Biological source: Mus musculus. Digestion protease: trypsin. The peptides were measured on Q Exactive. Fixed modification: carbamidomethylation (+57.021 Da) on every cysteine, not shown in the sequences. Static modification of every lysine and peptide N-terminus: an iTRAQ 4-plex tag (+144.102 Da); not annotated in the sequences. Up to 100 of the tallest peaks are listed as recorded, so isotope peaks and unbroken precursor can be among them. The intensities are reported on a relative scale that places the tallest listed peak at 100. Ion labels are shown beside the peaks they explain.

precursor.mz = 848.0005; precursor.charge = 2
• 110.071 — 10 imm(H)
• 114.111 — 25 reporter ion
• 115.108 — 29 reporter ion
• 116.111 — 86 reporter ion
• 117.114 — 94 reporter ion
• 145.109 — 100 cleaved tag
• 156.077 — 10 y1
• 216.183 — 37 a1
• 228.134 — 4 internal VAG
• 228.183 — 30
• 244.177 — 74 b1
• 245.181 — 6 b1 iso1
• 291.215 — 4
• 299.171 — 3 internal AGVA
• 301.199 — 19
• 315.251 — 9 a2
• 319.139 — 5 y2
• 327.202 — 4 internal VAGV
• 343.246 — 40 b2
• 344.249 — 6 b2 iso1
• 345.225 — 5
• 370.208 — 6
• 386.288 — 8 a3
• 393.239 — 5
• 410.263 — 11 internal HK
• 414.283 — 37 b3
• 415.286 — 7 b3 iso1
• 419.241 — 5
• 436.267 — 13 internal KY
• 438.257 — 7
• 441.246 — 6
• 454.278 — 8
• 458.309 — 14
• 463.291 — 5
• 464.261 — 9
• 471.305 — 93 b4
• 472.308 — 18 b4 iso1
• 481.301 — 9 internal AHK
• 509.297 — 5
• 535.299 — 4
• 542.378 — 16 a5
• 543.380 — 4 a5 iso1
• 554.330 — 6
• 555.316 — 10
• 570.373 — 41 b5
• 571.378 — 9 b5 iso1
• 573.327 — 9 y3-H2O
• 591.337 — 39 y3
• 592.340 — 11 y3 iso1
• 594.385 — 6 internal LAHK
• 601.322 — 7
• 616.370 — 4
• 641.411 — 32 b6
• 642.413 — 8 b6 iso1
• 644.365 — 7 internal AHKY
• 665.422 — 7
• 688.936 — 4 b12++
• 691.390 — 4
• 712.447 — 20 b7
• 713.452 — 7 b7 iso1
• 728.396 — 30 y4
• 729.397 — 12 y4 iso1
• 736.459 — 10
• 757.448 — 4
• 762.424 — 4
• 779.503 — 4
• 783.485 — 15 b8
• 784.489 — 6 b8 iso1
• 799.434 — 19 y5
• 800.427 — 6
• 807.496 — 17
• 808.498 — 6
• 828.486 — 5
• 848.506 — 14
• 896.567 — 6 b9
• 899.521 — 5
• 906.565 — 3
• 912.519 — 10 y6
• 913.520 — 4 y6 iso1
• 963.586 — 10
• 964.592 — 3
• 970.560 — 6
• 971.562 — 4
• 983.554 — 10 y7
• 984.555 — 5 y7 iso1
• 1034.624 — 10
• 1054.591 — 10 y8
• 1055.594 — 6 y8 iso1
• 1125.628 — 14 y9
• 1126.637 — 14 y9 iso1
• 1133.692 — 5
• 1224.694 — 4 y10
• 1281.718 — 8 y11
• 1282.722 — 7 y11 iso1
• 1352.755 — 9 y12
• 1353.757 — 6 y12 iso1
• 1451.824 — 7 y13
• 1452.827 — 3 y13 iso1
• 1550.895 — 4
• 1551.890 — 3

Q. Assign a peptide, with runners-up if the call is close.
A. VVAGVAAALAHKYH - 0.99

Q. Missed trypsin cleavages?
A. The chain stayed uncut after K12, which makes 1.